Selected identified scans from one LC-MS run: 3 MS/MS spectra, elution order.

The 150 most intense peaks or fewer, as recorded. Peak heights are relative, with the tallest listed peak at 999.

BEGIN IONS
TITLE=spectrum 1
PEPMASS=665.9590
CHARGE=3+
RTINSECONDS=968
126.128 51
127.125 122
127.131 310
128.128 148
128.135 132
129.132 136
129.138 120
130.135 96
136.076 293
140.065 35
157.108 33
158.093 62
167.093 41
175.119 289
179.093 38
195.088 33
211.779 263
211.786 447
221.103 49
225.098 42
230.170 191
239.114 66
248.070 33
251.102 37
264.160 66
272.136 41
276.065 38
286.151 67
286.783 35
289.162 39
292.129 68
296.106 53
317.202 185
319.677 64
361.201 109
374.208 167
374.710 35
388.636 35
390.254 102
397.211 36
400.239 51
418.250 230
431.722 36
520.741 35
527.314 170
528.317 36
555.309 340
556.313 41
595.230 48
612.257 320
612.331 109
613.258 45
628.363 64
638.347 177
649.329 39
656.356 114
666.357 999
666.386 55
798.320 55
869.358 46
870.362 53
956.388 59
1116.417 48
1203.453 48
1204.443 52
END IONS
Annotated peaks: 175.119: y1+ +R; 289.162: y2+ +N; 612.257: y4+ +C[Carbamidomethyl]Y; 798.320: y6+ +AD; 869.358: y7+ +A; 956.388: y8+ +S; 1116.417: y9+ +C[Carbamidomethyl]; 1203.453: y10+ +S; 317.202: b1+ +[TMT6plex]-S; 418.250: b2+ +T; 555.309: b3+ +H; 656.356: b4+ +T; 397.211: b5++ +H; 520.741: b7++ +SC[Carbamidomethyl]; 157.108: y1-H2O+; 158.093: y1-NH3+; 272.136: y2-NH3+; 595.230: y4-NH3+; 400.239: b2-H2O+; 638.347: b4-H2O+; 319.677: b4-H2O++; 431.722: b6-H2O++; 390.254: a2+; 527.314: a3+; 628.363: a4+; 221.103: int TH-H2O; 225.098: int HS; 239.114: int TH; 248.070: int SC[Carbamidomethyl]; 276.065: int DC[Carbamidomethyl]; 136.076: Imm-Y; 230.170: intact tag; 126.128: reporter ion; 127.125: reporter ion; 127.131: reporter ion; 128.128: reporter ion; 128.135: reporter ion; 129.132: reporter ion; 129.138: reporter ion; 130.135: reporter ion; 528.317: a3+ iso1; 556.313: b3+ iso1; 613.258: y4+ iso1
Match: [TMT6plex]-STHTHSC[Carbamidomethyl]SAADC[Carbamidomethyl]YNR
How sure: secure
Next best: n/a
Backbone bonds with an ion: 12 of 14
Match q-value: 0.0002
Observed mass: 1994.855 Da

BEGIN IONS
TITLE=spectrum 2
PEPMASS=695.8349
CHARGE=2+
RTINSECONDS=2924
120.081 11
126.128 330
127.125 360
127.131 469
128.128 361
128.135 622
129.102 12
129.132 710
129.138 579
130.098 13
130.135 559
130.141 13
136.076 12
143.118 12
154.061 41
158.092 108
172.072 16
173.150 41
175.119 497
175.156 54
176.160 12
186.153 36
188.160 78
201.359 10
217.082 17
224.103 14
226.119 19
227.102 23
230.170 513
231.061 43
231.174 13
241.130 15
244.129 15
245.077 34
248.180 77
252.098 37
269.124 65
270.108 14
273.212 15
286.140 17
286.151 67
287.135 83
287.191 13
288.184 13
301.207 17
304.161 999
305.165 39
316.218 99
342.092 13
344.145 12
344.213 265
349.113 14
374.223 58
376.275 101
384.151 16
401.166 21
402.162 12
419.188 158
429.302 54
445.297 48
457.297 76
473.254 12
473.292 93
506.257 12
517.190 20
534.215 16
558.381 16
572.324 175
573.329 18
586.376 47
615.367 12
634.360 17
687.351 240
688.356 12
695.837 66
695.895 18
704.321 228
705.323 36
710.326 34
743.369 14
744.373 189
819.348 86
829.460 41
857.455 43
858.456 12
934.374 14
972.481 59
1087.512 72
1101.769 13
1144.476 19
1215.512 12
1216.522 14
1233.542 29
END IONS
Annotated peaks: 175.119: y1+ +R; 304.161: y2+ +E; 419.188: y3+ +D; 534.215: y4+ +D; 704.321: y6+ +GI; 819.348: y7+ +D; 934.374: y8+ +D; 344.213: b1+ +[TMT6plex]-N; 457.297: b2+ +L; 572.324: b3+ +D; 687.351: b4+ +D; 744.373: b5+ +G; 857.455: b6+ +I; 972.481: b7+ +D; 1087.512: b8+ +D; 158.092: y1-NH3+; 286.151: y2-H2O+; 287.135: y2-NH3+; 402.162: y3-NH3+; 517.190: y4-NH3+; 316.218: a1+; 429.302: a2+; 829.460: a6+; 695.837: precursor++; 217.082: int DE-CO; 231.061: int DD; 245.077: int DE; 286.140: int DGI; 344.145: int LDD; 401.166: int LDDG; 230.170: intact tag; 126.128: reporter ion; 127.125: reporter ion; 127.131: reporter ion; 128.128: reporter ion; 128.135: reporter ion; 129.132: reporter ion; 129.138: reporter ion; 130.135: reporter ion; 130.141: reporter ion; 231.174: intact tag iso1; 305.165: y2+ iso1; 573.329: b3+ iso1; 688.356: b4+ iso1; 705.323: y6+ iso1; 858.456: b6+ iso1
Match: [TMT6plex]-NLDDGIDDER
How sure: secure
Next best: n/a
Backbone bonds with an ion: 9 of 9
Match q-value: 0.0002
Observed mass: 1389.655 Da

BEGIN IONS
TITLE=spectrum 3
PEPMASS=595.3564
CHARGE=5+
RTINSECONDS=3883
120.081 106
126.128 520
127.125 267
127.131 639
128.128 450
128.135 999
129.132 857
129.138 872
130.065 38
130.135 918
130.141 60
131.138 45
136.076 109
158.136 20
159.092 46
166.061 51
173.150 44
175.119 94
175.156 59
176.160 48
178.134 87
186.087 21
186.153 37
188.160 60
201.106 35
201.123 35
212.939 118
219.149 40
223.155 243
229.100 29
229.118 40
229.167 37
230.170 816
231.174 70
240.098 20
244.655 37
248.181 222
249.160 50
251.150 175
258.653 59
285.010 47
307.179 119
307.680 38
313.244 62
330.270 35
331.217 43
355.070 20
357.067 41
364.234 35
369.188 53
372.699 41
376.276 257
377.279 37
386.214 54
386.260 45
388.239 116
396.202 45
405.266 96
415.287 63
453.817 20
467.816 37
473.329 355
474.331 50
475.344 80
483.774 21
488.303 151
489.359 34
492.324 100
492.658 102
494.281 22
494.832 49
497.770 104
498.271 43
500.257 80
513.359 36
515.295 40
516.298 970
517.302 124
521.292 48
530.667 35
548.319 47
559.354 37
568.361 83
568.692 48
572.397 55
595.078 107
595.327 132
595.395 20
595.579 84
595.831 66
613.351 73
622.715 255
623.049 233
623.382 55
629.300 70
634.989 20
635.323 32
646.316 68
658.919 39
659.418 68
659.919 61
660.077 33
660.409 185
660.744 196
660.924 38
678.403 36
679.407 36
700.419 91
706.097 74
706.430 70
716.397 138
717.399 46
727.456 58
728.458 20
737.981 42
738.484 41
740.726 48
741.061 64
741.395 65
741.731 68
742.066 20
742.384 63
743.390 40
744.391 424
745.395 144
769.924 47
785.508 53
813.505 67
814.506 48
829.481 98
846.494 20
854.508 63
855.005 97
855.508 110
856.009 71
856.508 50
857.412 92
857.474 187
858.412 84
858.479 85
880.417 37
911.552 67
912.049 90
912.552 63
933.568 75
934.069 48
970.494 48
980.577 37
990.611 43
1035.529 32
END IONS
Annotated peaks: 376.276: y1+ +K[TMT6plex]; 473.329: y2+ +P; 494.832: y5++ +TGK[TMT6plex]; 559.354: y6++ +E; 737.981: y7++ +K[TMT6plex]; 492.324: y7+++; 530.667: y8+++ +D; 568.361: y9+++ +L; 933.568: y10++ +Y; 622.715: y10+++; 660.409: y11+++ +I; 706.097: y12+++ +H; 331.217: b1+ +[TMT6plex]-T; 388.239: b2+ +G; 516.298: b3+ +Q; 613.351: b4+ +P; 744.391: b5+ +M; 857.474: b6+ +I; 497.770: b7++ +H; 488.303: a3+; 716.397: a5+; 829.481: a6+; 364.234: int IHI; 136.076: Imm-Y; 230.170: intact tag; 126.128: reporter ion; 127.125: reporter ion; 127.131: reporter ion; 128.128: reporter ion; 128.135: reporter ion; 129.132: reporter ion; 129.138: reporter ion; 130.135: reporter ion; 130.141: reporter ion; 131.138: reporter ion; 231.174: intact tag iso1; 377.279: y1+ iso1; 474.331: y2+ iso1; 492.658: y7+++ iso1; 498.271: b7++ iso1; 517.302: b3+ iso1; 568.692: y9+++ iso1; 623.049: y10+++ iso1; 623.382: y10+++ iso2; 660.744: y11+++ iso1; 706.430: y12+++ iso1; 717.399: a5+ iso1; 738.484: y7++ iso1; 745.395: b5+ iso1; 858.479: b6+ iso1; 934.069: y10++ iso1
Match: [TMT6plex]-TGQPMIHIYLDK[TMT6plex]ETGK[TMT6plex]PK[TMT6plex]
How sure: secure
Next best: n/a
Backbone bonds with an ion: 15 of 17
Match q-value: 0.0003
Observed mass: 2971.746 Da

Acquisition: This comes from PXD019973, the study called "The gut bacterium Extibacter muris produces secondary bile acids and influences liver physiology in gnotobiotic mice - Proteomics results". Sample: Mus musculus. Sample conditions: material: liver. Proteolysis: trypsin. Measurements were performed with Q Exactive HF as the instrument.